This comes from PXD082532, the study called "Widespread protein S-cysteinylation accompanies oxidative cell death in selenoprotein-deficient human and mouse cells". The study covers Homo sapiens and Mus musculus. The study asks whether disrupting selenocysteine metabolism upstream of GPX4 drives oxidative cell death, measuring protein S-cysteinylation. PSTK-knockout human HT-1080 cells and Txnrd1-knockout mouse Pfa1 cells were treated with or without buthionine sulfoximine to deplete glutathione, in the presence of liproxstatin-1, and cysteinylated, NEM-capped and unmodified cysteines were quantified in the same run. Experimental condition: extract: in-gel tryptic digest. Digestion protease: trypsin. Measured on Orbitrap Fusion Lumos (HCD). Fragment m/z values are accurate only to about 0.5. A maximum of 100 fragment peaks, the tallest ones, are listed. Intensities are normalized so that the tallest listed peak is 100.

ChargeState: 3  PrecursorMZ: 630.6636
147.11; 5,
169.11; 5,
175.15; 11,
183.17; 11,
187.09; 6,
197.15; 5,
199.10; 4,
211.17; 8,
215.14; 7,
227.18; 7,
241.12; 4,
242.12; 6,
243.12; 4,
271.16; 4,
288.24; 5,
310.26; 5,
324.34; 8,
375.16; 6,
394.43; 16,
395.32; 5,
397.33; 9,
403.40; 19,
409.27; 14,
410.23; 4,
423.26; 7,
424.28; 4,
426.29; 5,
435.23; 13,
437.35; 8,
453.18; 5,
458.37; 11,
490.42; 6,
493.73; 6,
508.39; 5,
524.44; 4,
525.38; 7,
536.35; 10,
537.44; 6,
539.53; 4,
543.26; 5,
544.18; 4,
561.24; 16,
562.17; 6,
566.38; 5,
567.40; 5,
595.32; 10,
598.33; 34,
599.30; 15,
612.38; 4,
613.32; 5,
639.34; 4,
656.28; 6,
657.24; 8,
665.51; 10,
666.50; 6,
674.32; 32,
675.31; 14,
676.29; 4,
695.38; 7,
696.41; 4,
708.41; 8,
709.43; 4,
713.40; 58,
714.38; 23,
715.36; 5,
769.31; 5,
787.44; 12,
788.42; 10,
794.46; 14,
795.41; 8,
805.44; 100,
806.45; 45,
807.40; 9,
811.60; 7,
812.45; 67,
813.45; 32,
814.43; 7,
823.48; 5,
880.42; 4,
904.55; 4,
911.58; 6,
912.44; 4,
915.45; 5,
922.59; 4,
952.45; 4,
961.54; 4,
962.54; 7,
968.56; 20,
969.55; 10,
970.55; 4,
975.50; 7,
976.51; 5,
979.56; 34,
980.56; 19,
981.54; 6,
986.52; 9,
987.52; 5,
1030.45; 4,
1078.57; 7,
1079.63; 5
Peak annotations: 175.15 -> y1, 409.27 -> y3, 595.32 -> y5, 708.41 -> y6, 805.44 -> y7, 403.40 -> y7 2+, 904.55 -> y8, 975.50 -> y9, 665.51 -> y12 2+, 375.16 -> b3, 561.24 -> b5, 674.32 -> b6, 787.44 -> b7, 915.45 -> b8, 458.37 -> b8 2+, 986.52 -> b9, 211.17 -> b2-NH3, 968.56 -> b9-H2O, 394.43 -> b7 2+ or y7-H2O 2+, 410.23 -> y3 13C, 562.17 -> b5 13C, 675.31 -> b6 13C, 709.43 -> y6 13C, 806.45 -> y7 13C, 969.55 -> b9-H2O 13C, 976.51 -> y9 13C, 987.52 -> b9 13C
First choice: [Acetyl]-QGFGELLQAVPLADSFR, 0.75
Precursor neutral mass: 1888.969 Da